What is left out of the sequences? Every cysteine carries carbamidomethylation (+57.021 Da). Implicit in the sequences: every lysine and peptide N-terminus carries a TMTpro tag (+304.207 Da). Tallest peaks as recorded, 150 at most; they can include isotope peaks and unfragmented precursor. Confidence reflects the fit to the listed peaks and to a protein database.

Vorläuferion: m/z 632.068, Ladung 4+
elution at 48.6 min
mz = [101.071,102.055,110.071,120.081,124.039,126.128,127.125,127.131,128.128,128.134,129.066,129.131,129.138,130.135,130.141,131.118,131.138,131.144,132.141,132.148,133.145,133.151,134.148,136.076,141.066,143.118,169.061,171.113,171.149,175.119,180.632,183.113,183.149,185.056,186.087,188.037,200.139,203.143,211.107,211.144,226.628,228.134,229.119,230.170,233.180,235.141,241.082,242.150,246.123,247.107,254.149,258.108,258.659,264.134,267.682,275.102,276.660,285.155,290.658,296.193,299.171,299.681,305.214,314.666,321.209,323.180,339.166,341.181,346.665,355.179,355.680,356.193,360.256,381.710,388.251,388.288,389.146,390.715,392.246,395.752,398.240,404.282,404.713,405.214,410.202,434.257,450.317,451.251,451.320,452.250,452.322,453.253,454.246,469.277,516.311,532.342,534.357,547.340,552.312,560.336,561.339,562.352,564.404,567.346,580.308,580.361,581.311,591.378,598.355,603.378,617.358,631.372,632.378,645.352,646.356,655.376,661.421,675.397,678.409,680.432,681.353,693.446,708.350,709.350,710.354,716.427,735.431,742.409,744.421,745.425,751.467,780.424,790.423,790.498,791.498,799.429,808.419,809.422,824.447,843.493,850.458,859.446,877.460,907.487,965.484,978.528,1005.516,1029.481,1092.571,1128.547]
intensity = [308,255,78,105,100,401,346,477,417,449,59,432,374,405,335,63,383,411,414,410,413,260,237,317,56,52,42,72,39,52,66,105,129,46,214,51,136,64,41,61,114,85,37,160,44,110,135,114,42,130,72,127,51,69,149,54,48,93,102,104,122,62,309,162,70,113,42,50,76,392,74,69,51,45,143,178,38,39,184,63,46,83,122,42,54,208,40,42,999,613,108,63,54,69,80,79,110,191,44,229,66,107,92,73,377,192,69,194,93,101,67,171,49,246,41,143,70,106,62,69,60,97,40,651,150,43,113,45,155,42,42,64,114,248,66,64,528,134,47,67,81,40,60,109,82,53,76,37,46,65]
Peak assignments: y1 451.32, y2 598.36, y2^2+ 299.68, y3 655.38, y4 742.41, y5 799.43, y7 1029.48, b1 452.25, b2 580.31, b3 709.35, b4 808.42, b5 907.49, b6 978.53, b7 1092.57, y2-CH4SO 534.36, y2-CH4SO^2+ 267.68, y3-CH4SO 591.38, y4-CH4SO 678.41, y5-CH4SO 735.43, y6-CH4SO 850.46, y7-CH4SO 965.48, y8-CH4SO 1128.55, y10-H2O^2+ 708.35, b2-CH4SO 516.31, b3-CH4SO 645.35, b4-CH4SO 744.42, b5-CH4SO 843.49, a2 552.31, a3 681.35, a4 780.42, internal VAN 285.16, internal ANL 299.17, internal NLQ 356.19, internal VANL 398.24, internal LQY 405.21, imm Q 101.07, imm E 102.06, imm Y 136.08, cleaved tag 305.21, reporter 126.13, reporter 127.13, reporter 127.13, reporter 128.13, reporter 128.13, reporter 129.13, reporter 129.14, reporter 130.14, reporter 130.14, reporter 131.14, reporter 131.14, reporter 132.14, reporter 132.15, reporter 133.15, reporter 133.15, reporter 134.15, y1 isotope 452.32, b1 isotope 453.25, b2 isotope 581.31, b3-CH4SO isotope 646.36, b3 isotope 710.35, b4-CH4SO isotope 745.43, b4 isotope 809.42
Sequence: M[+15.9949]QEVVANLQYDDGSGM[+15.9949]K (99%)
Chemical formula: C94[13C]14H175N23[15N]4O37S2
Monoisotopic mass: 2524.2435 Da
Protein: DNA damage-binding protein 1 (DDB1, Q16531)
Location: 1105-1121
Organism: Homo sapiens
Measured neutral mass: 2524.243 Da
Stretches of unproven order: L8-Y10
Probable second peptide in the scan: EIQDSQVPLEK (3+, m/z 632.03): b2 547.34, y2 580.36, b3 675.40, y3 693.45, b4 790.42, y4 790.50, b5 877.46, b6 1005.52

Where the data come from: The sample derives from Homo sapiens. The sample: strain: PC3; fraction: 5. Digestion of the proteins employed trypsin. The fragmentation method was HCD, and the measurements were made on Q Exactive.